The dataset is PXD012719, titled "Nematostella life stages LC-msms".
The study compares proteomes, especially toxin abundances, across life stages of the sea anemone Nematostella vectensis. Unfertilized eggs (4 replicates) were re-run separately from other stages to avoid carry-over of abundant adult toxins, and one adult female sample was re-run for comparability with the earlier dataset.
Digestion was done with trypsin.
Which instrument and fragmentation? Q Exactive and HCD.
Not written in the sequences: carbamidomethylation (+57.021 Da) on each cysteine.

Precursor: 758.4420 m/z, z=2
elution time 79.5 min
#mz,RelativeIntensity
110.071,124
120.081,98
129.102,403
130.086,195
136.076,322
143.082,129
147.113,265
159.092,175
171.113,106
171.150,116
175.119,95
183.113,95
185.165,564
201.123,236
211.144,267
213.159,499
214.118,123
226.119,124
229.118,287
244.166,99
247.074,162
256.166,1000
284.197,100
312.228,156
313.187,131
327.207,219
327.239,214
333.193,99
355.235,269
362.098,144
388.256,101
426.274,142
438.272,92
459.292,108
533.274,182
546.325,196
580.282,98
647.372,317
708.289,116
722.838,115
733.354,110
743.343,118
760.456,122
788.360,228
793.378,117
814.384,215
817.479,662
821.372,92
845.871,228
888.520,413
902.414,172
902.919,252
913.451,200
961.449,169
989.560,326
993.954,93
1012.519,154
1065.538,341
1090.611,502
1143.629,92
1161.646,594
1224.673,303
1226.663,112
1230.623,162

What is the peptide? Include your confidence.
{"AALVATTAGITSAQLK": "99%"}

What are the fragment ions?
129.102 -> y1-H2O | 130.086 -> y1-NH3 | 143.082 -> b2 | 147.113 -> y1 | 256.166 -> b3 | 284.197 -> internal ALV | 313.187 -> internal AQL | 327.239 -> a4 | 355.235 -> b4 | 388.256 -> y3 | 426.274 -> b5 | 459.292 -> y4 | 546.325 -> y5 | 647.372 -> y6 | 760.456 -> y7 | 817.479 -> y8 | 888.520 -> y9 | 989.560 -> y10 | 1090.611 -> y11 | 1143.629 -> y12-H2O | 1161.646 -> y12